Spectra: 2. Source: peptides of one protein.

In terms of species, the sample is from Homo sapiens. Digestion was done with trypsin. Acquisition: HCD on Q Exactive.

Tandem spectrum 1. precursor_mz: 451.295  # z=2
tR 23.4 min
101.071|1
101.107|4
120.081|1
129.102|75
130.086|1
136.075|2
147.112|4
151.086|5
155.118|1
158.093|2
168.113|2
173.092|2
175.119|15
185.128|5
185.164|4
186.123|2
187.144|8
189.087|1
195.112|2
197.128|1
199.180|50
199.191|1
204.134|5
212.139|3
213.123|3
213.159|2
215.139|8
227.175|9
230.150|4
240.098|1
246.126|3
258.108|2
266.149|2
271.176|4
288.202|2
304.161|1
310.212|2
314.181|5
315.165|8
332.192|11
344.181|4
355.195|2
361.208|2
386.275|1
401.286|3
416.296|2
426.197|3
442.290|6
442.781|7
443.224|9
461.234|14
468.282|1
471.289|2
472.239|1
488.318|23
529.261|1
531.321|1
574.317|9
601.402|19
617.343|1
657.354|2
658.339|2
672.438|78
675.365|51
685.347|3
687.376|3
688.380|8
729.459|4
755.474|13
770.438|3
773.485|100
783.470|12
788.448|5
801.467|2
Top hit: KTAISLLR
Est. probability: 0.99
Could also be: n/a
Interpreted peaks:
ion	m/z
a1	101.107
y1-NH3	158.093
internal TA	173.092
y1	175.119
internal AI	185.128
internal LL-CO	199.180
b2-H2O	212.139
b2-NH3	213.123
internal LL	227.175
b2	230.150
y2-NH3	271.176
y2	288.202
y3	401.286
precursor-H2O++	442.290
precursor-NH3++	442.781
y4-NH3	471.289
y4	488.318
y5	601.402
y6	672.438
y7-H2O	755.474
y7	773.485

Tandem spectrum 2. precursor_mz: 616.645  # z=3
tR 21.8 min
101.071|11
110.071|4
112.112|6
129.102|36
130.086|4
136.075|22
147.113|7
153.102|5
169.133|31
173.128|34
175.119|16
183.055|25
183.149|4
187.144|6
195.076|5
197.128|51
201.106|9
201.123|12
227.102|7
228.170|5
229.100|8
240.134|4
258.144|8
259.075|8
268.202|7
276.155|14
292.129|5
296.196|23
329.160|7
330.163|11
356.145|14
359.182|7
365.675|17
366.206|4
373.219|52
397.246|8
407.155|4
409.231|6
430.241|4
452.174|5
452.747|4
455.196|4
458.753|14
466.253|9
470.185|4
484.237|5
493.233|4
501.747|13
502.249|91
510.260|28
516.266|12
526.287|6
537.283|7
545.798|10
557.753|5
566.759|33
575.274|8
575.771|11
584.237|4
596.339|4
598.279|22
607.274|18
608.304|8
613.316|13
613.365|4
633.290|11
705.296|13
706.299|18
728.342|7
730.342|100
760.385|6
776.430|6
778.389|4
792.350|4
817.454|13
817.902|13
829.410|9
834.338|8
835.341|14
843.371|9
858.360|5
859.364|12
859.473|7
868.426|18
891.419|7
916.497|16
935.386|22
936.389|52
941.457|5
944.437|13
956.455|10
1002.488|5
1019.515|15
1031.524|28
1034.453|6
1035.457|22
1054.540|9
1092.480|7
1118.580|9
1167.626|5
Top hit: KVKEQYQDVPMPEEK
Est. probability: 0.99
Could also be: n/a
Interpreted peaks:
ion	m/z
immonium Q	101.071
y1-H2O	129.102
y1-NH3	130.086
immonium Y	136.075
y1	147.113
b2	228.170
y2-H2O	258.144
y2	276.155
internal PEE	356.145
y6++	365.675
internal YQD	407.155
b7++	452.747
internal PMPE	455.196
y4-H2O	484.237
b8-NH3++	501.747
y4	502.249
b8++	510.260
internal PMPEE	584.237
b5-NH3	596.339
b5	613.365
y5	633.290
y6	730.342
b6	776.430
y7	829.410
y8	944.437
b8-NH3	1002.488
b8	1019.515
b9	1118.580

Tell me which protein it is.
Plakophilin-2 (PKP2, Q99959).

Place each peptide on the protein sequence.
KVKEQYQDVPMPEEK (654-668), KTAISLLR (747-754).

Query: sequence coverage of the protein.
23 of the 881 residues, or 3%.